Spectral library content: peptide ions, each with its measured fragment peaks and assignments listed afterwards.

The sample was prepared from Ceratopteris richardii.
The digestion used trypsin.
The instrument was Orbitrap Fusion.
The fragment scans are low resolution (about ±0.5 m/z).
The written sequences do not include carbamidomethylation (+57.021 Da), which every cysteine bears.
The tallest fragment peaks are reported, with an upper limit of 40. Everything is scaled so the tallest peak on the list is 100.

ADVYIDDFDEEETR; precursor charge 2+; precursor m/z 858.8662
(449.2 14%) b4; (534.2 20%) y4
(562.2 16%) b5; (663.4 14%)
(716.3 35%) y11(2+); (755.1 15%)
(765.7 14%); (766.6 18%)
(776.6 12%); (778.3 35%) y6
(787.7 14%); (794.5 12%)
(795.4 42%); (816.2 11%)
(819.2 13%); (823.5 19%) y13(2+)
(826.8 25%); (829.4 25%)
(834.0 13%); (835.2 17%)
(836.5 23%); (837.5 12%)
(840.4 67%); (841.4 33%)
(846.4 28%); (848.9 23%)
(849.5 23%); (917.7 13%)
(925.5 15%) y7; (939.5 12%) b8
(966.8 12%); (968.5 13%)
(1040.4 25%) y8; (1155.4 100%) y9
(1156.5 40%) y9 iso1; (1268.5 44%) y10
(1269.5 24%) y10 iso1; (1326.6 13%)
(1327.6 14%); (1431.5 20%) y11
Est. probability: 99%

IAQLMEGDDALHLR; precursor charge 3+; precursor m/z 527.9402
(185.2 10%) b2; (313.1 13%) b3
(425.3 11%) y3; (426.2 13%) b4
(436.2 10%); (448.7 17%) y8(2+)
(460.6 37%); (466.7 23%) y12(3+)
(482.8 12%); (487.4 21%) b9(2+)
(498.4 10%); (503.7 75%)
(505.3 10%); (510.2 18%)
(513.4 33%) y9(2+); (515.8 43%)
(516.6 14%); (518.5 28%)
(519.4 37%); (520.7 12%)
(521.5 16%); (522.2 14%) prec-18(3+)
(576.9 10%); (578.9 51%) y10(2+)
(598.4 10%); (609.1 16%) y5
(618.4 11%); (635.5 53%) y11(2+)
(636.5 13%); (690.6 24%)
(691.9 10%); (698.0 12%)
(699.5 100%) y12(2+); (700.5 13%)
(705.5 36%); (706.5 43%)
(707.3 12%); (735.0 52%) y13(2+)
(758.4 11%); (871.5 10%)
Est. probability: 99%